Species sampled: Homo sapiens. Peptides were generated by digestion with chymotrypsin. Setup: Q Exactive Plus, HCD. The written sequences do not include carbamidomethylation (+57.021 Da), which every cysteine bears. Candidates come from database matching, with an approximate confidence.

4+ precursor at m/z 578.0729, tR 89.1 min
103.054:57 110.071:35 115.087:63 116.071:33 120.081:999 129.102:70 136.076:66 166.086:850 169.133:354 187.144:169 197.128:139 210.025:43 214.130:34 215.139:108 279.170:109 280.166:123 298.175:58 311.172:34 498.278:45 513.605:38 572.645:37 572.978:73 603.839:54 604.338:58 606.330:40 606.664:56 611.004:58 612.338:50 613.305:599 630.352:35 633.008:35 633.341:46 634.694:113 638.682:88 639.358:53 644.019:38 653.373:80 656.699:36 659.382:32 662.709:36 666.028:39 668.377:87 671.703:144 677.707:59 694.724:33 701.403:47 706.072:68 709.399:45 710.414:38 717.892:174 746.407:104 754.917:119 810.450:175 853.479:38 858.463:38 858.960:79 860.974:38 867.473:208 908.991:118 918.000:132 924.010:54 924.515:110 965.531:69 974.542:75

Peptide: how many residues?
21 residues in total.

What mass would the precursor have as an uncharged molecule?
Neutral mass: 2308.262 Da; formula: (m/z − 1.00728) × 4.

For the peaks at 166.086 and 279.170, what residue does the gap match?
A gap of 113.084 fits leucine or isoleucine (L/I), residue mass 113.084.

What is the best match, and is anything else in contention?
1. GRVGQDPVLRQVEGKNPVTIF, 99%

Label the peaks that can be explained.
120.081,imm F
166.086,y1
613.305,b6
169.133,internal PV-CO
867.473,b16 2+
810.450,b15 2+
717.892,b13 2+
187.144,internal TI-CO
197.128,internal PV
280.166,internal PVT-H2O
279.170,y2
215.139,internal TI
746.407,b14 2+
653.373,b12 2+
858.960,b16-NH3 2+
965.531,b18 2+
677.707,b19 3+
604.338,b11 2+ M+1
298.175,internal PVT
611.004,b17 3+
603.839,b11 2+
498.278,b5
644.019,b18 3+
858.463,y8-NH3
214.130,b2
311.172,internal NPV

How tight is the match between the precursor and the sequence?
The mass error is -1.2 ppm, as the calculated m/z is 578.0736.

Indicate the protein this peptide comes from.
Single-stranded DNA-binding protein, mitochondrial (SSBP1, Q04837), residues 37 to 57.

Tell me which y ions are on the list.
y1 and y2.

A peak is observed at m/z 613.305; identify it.
The peak at m/z 613.305 belongs to b6, i.e. the first 6 residues (GRVGQD), charge 1+.